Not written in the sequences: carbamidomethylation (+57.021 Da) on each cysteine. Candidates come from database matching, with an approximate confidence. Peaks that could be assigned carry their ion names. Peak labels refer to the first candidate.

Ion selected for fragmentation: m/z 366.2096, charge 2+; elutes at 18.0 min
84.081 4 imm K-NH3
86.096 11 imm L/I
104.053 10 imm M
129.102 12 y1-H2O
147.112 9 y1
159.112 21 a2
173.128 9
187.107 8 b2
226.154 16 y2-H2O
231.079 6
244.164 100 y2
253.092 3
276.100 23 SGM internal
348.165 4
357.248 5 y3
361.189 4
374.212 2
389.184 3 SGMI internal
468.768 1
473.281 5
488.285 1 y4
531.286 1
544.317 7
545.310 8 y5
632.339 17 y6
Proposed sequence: VSGMIPK
Confidence: high
Mods: none
Elemental formula: C32H58N8O9S
Theoretical neutral mass: 730.4047 Da
Error: -0.1 ppm
Bonds covered: 6 of 6
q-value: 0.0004
Measured neutral mass: 730.405 Da
Order not fixed by the main ion series: none

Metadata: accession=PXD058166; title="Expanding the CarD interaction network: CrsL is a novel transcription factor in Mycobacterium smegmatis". Taxonomy: Mycolicibacterium smegmatis. Experimental condition: material: cells; genotype: ApeB-FLAG; treatment: anhydrotetracycline induction; dose: 10 ng/mL anhydrotetracycline; time: stationary phase (24 h); medium: Middlebrook 7H9 with 0.2% glycerol and 0.05% Tween 80; extract: anti-FLAG immunoprecipitation eluate. Proteins were digested with trypsin. The mass spectrometer used was Orbitrap Fusion Lumos, with HCD as the fragmentation method.